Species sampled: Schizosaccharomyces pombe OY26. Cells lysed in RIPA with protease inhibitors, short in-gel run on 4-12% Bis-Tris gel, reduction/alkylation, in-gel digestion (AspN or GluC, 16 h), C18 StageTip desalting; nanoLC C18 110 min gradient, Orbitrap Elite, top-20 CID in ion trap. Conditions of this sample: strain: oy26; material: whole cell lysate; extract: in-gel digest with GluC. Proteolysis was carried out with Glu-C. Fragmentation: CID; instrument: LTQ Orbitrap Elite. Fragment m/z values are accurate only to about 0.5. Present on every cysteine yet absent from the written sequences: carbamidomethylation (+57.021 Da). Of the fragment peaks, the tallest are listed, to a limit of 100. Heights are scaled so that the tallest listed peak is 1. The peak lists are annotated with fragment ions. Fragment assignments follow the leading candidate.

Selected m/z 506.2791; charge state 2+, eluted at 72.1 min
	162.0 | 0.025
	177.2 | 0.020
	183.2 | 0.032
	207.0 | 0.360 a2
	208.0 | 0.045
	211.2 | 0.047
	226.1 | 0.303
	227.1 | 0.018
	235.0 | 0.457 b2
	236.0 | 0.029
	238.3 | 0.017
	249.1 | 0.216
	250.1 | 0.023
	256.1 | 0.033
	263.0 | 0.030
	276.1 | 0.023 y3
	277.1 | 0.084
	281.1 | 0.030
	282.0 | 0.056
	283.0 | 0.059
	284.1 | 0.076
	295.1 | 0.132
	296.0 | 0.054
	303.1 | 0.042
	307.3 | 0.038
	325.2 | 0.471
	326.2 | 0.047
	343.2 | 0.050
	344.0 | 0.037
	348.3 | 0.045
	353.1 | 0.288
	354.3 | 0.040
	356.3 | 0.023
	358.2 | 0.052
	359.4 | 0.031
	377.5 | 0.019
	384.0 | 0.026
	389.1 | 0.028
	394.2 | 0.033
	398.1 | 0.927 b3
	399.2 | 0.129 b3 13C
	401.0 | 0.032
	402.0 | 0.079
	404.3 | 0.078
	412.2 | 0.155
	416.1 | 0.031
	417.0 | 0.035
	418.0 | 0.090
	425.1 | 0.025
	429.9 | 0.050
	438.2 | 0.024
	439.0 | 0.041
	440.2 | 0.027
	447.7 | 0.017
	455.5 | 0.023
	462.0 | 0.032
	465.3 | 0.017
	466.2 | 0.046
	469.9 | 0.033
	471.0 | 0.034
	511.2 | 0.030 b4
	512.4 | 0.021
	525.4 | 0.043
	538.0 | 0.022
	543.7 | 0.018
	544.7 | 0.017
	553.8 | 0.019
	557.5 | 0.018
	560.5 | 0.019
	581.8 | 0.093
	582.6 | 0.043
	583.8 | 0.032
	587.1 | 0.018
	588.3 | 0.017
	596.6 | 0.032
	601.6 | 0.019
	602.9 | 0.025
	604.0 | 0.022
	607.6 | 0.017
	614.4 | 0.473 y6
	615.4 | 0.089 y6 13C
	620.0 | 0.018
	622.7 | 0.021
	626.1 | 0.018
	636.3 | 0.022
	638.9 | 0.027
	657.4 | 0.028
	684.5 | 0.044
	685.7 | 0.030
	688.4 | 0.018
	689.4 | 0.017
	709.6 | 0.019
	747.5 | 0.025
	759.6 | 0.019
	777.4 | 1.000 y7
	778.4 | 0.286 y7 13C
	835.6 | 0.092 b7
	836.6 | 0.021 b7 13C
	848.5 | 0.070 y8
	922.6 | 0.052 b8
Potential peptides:
1. YAYIPKVSA	near certain, 99%
Elemental formula: C49H74N10O13; Monoisotopic mass: 1010.5437 Da; Error: -0.0 ppm; Intensity explained: 48%; Bond coverage: 7 of 8; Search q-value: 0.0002; Source protein: Deoxyhypusine hydroxylase (lia1, Q9P6K9); Protein positions: 310-318; Species: Schizosaccharomyces pombe; Stretches of unproven order: P5-K6